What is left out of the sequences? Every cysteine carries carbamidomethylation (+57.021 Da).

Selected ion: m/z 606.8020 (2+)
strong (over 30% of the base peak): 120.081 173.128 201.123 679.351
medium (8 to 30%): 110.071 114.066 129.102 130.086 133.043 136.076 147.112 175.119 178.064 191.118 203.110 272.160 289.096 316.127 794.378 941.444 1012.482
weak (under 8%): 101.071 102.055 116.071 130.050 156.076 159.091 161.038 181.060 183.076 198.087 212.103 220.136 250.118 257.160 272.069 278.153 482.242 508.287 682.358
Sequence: SLAFDGNSFVR
Conf.: 99%
Competing matches: none
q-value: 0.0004 | Measured neutral mass: 1211.589 Da | Specificity: one end was not made by the enzyme | Order not fixed by the main ion series: S1-L2, G6-N7, S8-V10
Labelled peaks: 175.12 -> y(1) | 508.29 -> y(4) | 679.35 -> y(6) | 794.38 -> y(7) | 941.44 -> y(8) | 1012.48 -> y(9) | 201.12 -> b(2) | 272.16 -> b(3) | 257.16 -> y(2)-NH3 | 173.13 -> a(2) | 120.08 -> Imm-F

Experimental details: Sample source (organism): Rattus norvegicus. Sample conditions: method: nanoLC-MS/MS, data-dependent acquisition, label-free. Proteolysis was carried out with trypsin.